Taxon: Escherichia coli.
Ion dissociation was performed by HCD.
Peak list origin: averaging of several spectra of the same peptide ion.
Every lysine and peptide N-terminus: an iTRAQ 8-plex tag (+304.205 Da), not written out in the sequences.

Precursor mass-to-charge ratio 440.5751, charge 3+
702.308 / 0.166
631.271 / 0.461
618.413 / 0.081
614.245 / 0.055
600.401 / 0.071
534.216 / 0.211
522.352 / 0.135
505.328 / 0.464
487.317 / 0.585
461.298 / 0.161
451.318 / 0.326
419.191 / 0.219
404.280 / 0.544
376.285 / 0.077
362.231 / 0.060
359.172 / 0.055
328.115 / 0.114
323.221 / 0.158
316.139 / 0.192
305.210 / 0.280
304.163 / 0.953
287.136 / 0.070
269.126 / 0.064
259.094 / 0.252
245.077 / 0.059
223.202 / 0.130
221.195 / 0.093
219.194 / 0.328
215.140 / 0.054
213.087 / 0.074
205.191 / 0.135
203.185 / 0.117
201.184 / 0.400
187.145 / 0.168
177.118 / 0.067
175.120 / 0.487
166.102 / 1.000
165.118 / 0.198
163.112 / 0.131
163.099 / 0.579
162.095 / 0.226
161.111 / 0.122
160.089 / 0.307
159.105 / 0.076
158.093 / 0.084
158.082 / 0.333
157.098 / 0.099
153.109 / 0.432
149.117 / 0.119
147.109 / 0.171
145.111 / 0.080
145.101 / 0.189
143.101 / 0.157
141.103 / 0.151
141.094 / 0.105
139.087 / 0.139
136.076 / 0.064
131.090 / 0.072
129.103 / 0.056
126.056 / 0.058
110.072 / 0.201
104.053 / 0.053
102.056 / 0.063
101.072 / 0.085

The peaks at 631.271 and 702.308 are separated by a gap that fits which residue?
The separation is 71.037, consistent with alanine (A) at residue mass 71.037.

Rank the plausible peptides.
VTIAPDDER - confident, 99%

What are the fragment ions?
102.056 immonium E, 158.093 y1-NH3, 175.120 y1, 287.136 y2-NH3, 304.163 y2, 305.210 whole tag, 316.139 y5^2+, 328.115 int. PDD, 376.285 a1, 404.280 b1, 419.191 y3, 487.317 b2-H2O, 505.328 b2, 534.216 y4, 600.401 b3-H2O, 614.245 y5-NH3, 618.413 b3, 631.271 y5, 702.308 y6

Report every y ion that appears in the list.
y1, y2, y3, y4, y5 and y6.